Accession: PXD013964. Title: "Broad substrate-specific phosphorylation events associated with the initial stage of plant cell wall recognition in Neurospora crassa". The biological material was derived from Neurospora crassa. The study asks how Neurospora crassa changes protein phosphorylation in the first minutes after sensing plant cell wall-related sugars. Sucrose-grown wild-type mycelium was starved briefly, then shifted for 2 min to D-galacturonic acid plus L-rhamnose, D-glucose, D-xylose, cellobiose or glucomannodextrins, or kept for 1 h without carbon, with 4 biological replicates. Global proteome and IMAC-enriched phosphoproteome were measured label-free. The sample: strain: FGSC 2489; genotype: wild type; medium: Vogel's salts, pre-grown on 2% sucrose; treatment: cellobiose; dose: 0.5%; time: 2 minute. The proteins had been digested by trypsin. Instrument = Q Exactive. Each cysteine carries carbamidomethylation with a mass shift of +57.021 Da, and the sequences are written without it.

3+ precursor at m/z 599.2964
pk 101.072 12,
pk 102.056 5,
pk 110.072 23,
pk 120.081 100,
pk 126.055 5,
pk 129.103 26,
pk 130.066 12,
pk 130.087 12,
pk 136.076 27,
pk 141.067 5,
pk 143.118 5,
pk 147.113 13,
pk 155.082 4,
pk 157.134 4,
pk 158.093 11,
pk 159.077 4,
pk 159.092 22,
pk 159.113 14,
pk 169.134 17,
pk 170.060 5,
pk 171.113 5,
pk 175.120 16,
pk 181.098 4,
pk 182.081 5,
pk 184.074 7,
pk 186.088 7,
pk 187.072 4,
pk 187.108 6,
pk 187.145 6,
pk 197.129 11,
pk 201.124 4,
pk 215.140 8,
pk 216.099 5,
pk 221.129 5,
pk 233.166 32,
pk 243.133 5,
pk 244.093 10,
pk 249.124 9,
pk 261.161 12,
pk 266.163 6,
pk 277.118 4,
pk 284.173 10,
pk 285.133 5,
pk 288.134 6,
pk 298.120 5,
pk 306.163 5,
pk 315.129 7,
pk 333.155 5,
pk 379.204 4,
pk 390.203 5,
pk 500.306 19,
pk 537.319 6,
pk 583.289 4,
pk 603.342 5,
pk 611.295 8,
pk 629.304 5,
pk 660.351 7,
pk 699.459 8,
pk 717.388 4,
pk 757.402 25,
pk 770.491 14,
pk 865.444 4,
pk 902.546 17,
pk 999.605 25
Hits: {"FLEWFTSQPGATFHK": 0.90}
PTMs: none
Calculated monoisotopic mass: 1794.8730 Da
Share of listed intensity explained: 46%
Bonds covered: 6 of 14
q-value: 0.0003
From protein: SET domain-containing protein (NCU09827, Q7S1R5)
Position in protein: 20-34
Species: Neurospora crassa
Observed mass: 1794.867 Da
Identified fragments:
pk 101.072 12 = immonium Q,
pk 102.056 5 = immonium E,
pk 110.072 23 = immonium H,
pk 120.081 100 = immonium F,
pk 126.055 5 = ?,
pk 129.103 26 = y1-H2O,
pk 130.066 12 = ?,
pk 130.087 12 = y1-NH3,
pk 136.076 27 = ?,
pk 141.067 5 = ?,
pk 143.118 5 = ?,
pk 147.113 13 = y1,
pk 155.082 4 = ?,
pk 157.134 4 = ?,
pk 158.093 11 = ?,
pk 159.077 4 = ?,
pk 159.092 22 = immonium W,
pk 159.113 14 = ?,
pk 169.134 17 = ?,
pk 170.060 5 = ?,
pk 171.113 5 = ?,
pk 175.120 16 = ?,
pk 181.098 4 = ?,
pk 182.081 5 = ?,
pk 184.074 7 = ?,
pk 186.088 7 = ?,
pk 187.072 4 = ?,
pk 187.108 6 = ?,
pk 187.145 6 = ?,
pk 197.129 11 = ?,
pk 201.124 4 = ?,
pk 215.140 8 = ?,
pk 216.099 5 = ?,
pk 221.129 5 = ?,
pk 233.166 32 = a2,
pk 243.133 5 = ?,
pk 244.093 10 = ?,
pk 249.124 9 = ?,
pk 261.161 12 = b2,
pk 266.163 6 = y2-H2O,
pk 277.118 4 = ?,
pk 284.173 10 = y2,
pk 285.133 5 = ?,
pk 288.134 6 = ?,
pk 298.120 5 = ?,
pk 306.163 5 = ?,
pk 315.129 7 = ?,
pk 333.155 5 = ?,
pk 379.204 4 = y7(2+),
pk 390.203 5 = b3,
pk 500.306 19 = ?,
pk 537.319 6 = ?,
pk 583.289 4 = ?,
pk 603.342 5 = ?,
pk 611.295 8 = int(PGATFH),
pk 629.304 5 = ?,
pk 660.351 7 = y6,
pk 699.459 8 = ?,
pk 717.388 4 = ?,
pk 757.402 25 = y7,
pk 770.491 14 = ?,
pk 865.444 4 = ?,
pk 902.546 17 = ?,
pk 999.605 25 = ?